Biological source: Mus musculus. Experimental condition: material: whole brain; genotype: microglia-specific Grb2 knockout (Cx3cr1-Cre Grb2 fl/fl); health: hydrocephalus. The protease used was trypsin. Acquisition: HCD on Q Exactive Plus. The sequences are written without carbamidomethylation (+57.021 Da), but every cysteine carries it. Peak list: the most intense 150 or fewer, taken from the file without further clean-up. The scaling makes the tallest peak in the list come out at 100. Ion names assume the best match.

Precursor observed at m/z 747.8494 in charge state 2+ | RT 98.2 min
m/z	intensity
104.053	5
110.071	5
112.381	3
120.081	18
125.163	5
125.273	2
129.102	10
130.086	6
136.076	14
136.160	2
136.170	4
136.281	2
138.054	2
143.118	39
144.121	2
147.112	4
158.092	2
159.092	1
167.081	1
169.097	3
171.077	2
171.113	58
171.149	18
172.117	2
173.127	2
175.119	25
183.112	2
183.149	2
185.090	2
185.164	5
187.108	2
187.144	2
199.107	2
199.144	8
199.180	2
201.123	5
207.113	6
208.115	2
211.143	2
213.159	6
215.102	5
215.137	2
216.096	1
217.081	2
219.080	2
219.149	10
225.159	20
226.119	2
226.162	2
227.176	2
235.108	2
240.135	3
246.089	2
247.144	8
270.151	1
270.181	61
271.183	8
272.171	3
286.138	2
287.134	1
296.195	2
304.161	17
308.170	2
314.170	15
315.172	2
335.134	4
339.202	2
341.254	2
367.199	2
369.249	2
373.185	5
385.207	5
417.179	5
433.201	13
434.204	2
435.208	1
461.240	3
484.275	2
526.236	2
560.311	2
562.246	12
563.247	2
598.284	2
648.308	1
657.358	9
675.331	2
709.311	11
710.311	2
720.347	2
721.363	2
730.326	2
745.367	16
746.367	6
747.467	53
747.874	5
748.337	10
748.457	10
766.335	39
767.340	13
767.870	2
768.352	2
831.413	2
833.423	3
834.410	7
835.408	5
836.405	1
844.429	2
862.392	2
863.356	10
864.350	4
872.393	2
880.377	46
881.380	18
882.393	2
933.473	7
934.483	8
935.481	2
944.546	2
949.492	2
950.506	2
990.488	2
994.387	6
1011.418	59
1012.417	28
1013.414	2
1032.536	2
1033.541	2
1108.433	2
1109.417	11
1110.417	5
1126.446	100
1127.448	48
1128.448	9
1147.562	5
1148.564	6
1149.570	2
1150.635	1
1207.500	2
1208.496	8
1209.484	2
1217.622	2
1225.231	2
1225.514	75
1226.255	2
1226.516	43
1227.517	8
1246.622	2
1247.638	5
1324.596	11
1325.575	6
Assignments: 175.119 -> y1, 304.161 -> y2, 433.201 -> y3, 562.246 -> y4, 709.311 -> y5, 766.335 -> y6, 880.377 -> y7, 1011.418 -> y8, 1126.446 -> y9, 1225.514 -> y10, 171.113 -> b2, 270.181 -> b3, 369.249 -> b4, 484.275 -> b5, 158.092 -> y1-NH3, 287.134 -> y2-NH3, 863.356 -> y7-NH3, 994.387 -> y8-NH3, 1108.433 -> y9-H2O, 1109.417 -> y9-NH3, 1207.500 -> y10-H2O, 1208.496 -> y10-NH3, 143.118 -> a2, 341.254 -> a4, 171.149 -> internal VV-CO, 185.164 -> internal LV-CO, 187.108 -> internal VD-CO, 199.144 -> internal VV, 213.159 -> internal LV, 215.102 -> internal VD, 246.089 -> internal MN, 314.170 -> internal VVD, 104.053 -> M immonium, 120.081 -> F immonium, 144.121 -> a2 isotope, 172.117 -> b2 isotope, 271.183 -> b3 isotope, 315.172 -> internal VVD isotope, 434.204 -> y3 isotope, 563.247 -> y4 isotope, 710.311 -> y5 isotope, 767.340 -> y6 isotope, 881.380 -> y7 isotope, 1012.417 -> y8 isotope, 1013.414 -> y8 2nd isotope, 1110.417 -> y9-NH3 isotope, 1127.448 -> y9 isotope, 1128.448 -> y9 2nd isotope, 1226.516 -> y10 isotope, 1227.517 -> y10 2nd isotope
Peptide candidates: {"GLVVDMNGFEEER": "99%"}
Mods: none; Molecular formula: C63H99N17O23S; Theoretical neutral mass: 1493.6820 Da; Precursor mass error: +1.5 ppm; Intensity explained: 68%; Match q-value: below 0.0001; Source protein: Alanine--tRNA ligase, cytoplasmic (Aars1, Q8BGQ7); Position in protein: 433-445; Neutral mass: 1493.684 Da; Stretches of unproven order: G1-L2